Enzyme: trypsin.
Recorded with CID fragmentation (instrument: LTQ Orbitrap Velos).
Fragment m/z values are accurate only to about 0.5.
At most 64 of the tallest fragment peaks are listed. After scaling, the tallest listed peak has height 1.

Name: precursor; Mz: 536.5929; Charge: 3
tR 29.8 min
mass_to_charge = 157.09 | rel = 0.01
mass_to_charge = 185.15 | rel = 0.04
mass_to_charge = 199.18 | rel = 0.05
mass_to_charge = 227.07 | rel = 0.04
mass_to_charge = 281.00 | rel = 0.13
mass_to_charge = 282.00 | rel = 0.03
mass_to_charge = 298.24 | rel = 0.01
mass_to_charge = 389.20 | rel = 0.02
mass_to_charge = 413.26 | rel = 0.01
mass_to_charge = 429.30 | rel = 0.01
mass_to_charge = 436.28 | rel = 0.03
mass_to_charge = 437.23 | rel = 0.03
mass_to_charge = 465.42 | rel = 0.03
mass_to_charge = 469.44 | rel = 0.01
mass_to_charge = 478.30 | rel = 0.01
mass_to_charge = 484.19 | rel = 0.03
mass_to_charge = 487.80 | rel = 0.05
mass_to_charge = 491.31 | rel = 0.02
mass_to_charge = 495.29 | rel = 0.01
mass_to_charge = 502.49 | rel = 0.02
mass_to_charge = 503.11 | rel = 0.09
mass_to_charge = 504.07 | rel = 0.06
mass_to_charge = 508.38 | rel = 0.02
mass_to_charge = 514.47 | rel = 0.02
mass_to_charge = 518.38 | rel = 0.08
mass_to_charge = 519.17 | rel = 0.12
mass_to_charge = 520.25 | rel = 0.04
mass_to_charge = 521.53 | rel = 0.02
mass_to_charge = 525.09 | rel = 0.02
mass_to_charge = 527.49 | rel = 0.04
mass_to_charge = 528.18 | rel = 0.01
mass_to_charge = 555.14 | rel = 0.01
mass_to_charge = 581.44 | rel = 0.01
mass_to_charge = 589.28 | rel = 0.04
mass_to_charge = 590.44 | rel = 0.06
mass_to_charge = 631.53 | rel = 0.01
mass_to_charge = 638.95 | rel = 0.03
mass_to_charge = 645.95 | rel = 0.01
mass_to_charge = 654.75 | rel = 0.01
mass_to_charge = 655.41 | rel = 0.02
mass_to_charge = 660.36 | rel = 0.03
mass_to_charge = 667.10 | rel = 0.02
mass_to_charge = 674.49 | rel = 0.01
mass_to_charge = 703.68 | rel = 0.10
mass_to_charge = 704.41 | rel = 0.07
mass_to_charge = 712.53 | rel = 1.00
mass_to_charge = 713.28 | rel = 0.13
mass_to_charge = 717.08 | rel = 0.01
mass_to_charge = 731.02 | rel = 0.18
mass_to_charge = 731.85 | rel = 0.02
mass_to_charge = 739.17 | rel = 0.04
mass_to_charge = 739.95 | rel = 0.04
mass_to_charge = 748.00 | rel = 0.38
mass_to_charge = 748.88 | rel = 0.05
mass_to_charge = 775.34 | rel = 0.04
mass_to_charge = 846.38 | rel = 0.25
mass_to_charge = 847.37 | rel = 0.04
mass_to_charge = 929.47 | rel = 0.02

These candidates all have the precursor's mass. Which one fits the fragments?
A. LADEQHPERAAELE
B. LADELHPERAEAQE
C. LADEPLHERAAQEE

Final answer: B, LADELHPERAEAQE. b and y ions matched in the spectrum: 8 for A, 13 for B and 10 for C.

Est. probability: 99%
Matched peaks: y8++ (465.42), y10++ +LH (590.44), y12++ +DE (712.53), y13++ +A (748.00), b2 +LA (185.15), b13++ (731.02)